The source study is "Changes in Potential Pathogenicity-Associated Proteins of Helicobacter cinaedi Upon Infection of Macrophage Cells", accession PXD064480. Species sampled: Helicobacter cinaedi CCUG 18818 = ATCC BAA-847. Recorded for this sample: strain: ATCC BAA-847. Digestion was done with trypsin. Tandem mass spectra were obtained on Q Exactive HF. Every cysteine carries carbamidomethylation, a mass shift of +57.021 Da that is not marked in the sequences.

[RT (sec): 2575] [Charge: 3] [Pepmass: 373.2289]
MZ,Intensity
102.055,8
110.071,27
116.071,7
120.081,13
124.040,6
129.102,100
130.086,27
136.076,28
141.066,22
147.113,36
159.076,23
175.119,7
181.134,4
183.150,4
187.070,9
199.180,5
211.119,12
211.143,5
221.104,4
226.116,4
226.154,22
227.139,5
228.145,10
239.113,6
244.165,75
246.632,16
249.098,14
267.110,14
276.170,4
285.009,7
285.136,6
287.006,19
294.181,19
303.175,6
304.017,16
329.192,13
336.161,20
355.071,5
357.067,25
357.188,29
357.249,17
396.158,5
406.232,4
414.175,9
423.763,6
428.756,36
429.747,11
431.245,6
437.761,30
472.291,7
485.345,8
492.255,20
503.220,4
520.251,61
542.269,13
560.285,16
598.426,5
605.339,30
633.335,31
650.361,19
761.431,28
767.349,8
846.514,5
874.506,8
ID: AREYLKLPK
Assignment confidence: 99%
PTMs: none
Chemical formula: C52H88N14O13
Monoisotopic mass: 1116.6655 Da
Error: -0.6 ppm
Intensity explained: 62%
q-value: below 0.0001
Source protein: Aconitate hydratase B (acnB, A0AAI8QH17)
Residues: 357-365
Species: Helicobacter cinaedi
Precursor neutral mass: 1116.665 Da
Residues the ladder does not order: A1-R2
Labelled peaks:
| m/z | ion |
|---|---|
| 102.055 | Imm-E |
| 129.102 | y1-H2O |
| 130.086 | y1-NH3 |
| 136.076 | Imm-Y |
| 147.113 | y1 |
| 183.150 | internal LP-CO |
| 211.119 | b2-NH3 |
| 211.143 | internal LP |
| 226.154 | y2-H2O |
| 227.139 | y2-NH3 |
| 228.145 | b2 |
| 244.165 | y2 |
| 329.192 | a3 |
| 357.188 | b3 |
| 357.249 | y3 |
| 428.756 | b7-H2O++ |
| 437.761 | b7++ |
| 485.345 | y4 |
| 492.255 | a4 |
| 503.220 | b4-NH3 |
| 520.251 | b4 |
| 598.426 | y5 |
| 605.339 | a5 |
| 633.335 | b5 |
| 761.431 | b6 |
| 846.514 | a7 |
| 874.506 | b7 |